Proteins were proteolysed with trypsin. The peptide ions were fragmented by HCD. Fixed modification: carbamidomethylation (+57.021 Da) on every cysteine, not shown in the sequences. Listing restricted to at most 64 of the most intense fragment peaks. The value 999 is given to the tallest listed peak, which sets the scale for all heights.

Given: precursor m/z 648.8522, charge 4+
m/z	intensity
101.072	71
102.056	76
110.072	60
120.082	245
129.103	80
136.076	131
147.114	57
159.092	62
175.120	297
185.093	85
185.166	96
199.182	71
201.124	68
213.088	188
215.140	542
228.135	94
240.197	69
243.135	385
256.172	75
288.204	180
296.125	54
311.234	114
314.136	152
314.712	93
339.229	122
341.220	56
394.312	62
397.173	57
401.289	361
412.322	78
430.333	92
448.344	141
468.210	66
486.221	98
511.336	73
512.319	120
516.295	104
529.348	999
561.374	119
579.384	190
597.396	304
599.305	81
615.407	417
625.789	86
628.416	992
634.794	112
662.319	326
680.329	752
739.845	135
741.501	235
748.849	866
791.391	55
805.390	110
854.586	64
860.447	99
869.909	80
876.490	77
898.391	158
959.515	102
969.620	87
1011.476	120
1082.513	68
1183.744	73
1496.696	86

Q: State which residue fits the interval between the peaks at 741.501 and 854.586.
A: A residue mass of 113.084, that of leucine or isoleucine (L/I), matches the observed gap of 113.085.

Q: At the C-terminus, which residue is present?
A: Arginine, written R.

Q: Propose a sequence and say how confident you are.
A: IEPDTTALSTNHETIDLLVQILR
Certainty: 99%
Other possibilities: none close

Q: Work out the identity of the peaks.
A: 529.348 is y(4), 628.416 is y(5), 215.140 is a(2), 243.135 is b(2), 401.289 is y(3), 175.120 is y(1), 741.501 is y(6), 213.088 is internal PD, 288.204 is y(2), 314.136 is internal PDT, 512.319 is y(4)-17, 486.221 is internal PDTTA, 228.135 is internal VQ, 314.712 is y(5)^2, 969.620 is y(8), 185.093 is internal PD-28, 599.305 is internal PDTTAL, 869.909 is b(16)^2, 876.490 is y(15)^2, 102.056 is imm E, 511.336 is y(4)-18, 1183.744 is y(10), 101.072 is imm Q, 201.124 is internal LS, 854.586 is y(7), 110.072 is imm H, 341.220 is internal LVQ, 296.125 is internal PDT-18

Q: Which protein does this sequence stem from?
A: ATPase MORC2 (MORC2, Q9Y6X9), residues 894 to 916.